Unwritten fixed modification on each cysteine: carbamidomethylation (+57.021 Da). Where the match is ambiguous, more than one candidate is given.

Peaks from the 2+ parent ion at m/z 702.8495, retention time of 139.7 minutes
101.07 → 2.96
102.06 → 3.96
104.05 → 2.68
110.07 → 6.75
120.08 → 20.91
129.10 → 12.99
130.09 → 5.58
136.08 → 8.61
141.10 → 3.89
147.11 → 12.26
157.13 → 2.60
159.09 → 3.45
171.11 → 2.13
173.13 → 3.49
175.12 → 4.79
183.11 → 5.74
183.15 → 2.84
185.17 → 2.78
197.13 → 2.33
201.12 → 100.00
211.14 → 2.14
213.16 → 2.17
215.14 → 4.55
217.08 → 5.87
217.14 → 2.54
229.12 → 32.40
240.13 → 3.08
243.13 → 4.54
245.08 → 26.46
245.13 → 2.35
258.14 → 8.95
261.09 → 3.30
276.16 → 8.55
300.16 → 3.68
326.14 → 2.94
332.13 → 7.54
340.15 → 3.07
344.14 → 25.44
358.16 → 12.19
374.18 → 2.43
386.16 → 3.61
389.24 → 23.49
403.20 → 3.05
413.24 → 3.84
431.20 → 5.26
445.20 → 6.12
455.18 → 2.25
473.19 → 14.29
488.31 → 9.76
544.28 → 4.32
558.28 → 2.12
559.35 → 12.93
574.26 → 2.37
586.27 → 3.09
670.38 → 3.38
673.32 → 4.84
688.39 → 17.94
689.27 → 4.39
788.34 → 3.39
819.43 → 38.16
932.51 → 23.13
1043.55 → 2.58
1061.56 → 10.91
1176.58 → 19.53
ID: DLDELMEAVLEK
Chance of being right: 0.99
Also possible: n/a
Modifications: none
Calculated monoisotopic mass: 1403.6854 Da
Error: -0.7 ppm
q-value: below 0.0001
Species: Mus musculus
Precursor neutral mass: 1403.684 Da
What each peak is:
101.07 → 2.96 unknown
102.06 → 3.96 imm E
104.05 → 2.68 imm M
110.07 → 6.75 unknown
120.08 → 20.91 unknown
129.10 → 12.99 y1-18
130.09 → 5.58 y1-17
136.08 → 8.61 unknown
141.10 → 3.89 unknown
147.11 → 12.26 y1
157.13 → 2.60 unknown
159.09 → 3.45 unknown
171.11 → 2.13 int AV
173.13 → 3.49 unknown
175.12 → 4.79 unknown
183.11 → 5.74 unknown
183.15 → 2.84 unknown
185.17 → 2.78 int VL-28
197.13 → 2.33 unknown
201.12 → 100.00 a2
211.14 → 2.14 unknown
213.16 → 2.17 int VL
215.14 → 4.55 int EL-28
217.08 → 5.87 int DE-28
217.14 → 2.54 int LM-28
229.12 → 32.40 b2
240.13 → 3.08 unknown
243.13 → 4.54 int EL
245.08 → 26.46 int DE
245.13 → 2.35 int LM
258.14 → 8.95 y2-18
261.09 → 3.30 int ME
276.16 → 8.55 y2
300.16 → 3.68 int EAV
326.14 → 2.94 b3-18
332.13 → 7.54 int MEA
340.15 → 3.07 int LDE-18
344.14 → 25.44 b3
358.16 → 12.19 int LDE
374.18 → 2.43 int ELM
386.16 → 3.61 unknown
389.24 → 23.49 y3
403.20 → 3.05 unknown
413.24 → 3.84 int EAVL
431.20 → 5.26 int MEAV
445.20 → 6.12 unknown
455.18 → 2.25 b4-18
473.19 → 14.29 b4
488.31 → 9.76 y4
544.28 → 4.32 unknown
558.28 → 2.12 a5
559.35 → 12.93 y5
574.26 → 2.37 unknown
586.27 → 3.09 b5
670.38 → 3.38 y6-18
673.32 → 4.84 unknown
688.39 → 17.94 y6
689.27 → 4.39 unknown
788.34 → 3.39 unknown
819.43 → 38.16 y7
932.51 → 23.13 y8
1043.55 → 2.58 y9-18
1061.56 → 10.91 y9
1176.58 → 19.53 y10

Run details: The specimen is from Mus musculus. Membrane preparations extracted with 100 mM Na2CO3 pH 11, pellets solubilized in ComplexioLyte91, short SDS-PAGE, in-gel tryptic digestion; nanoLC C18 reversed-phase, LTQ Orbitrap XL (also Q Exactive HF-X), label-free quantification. Conditions of this sample: genotype: wild type; material: lung; extract: integral membrane fraction (carbonate-extracted); time: adult. Proteolysis: trypsin.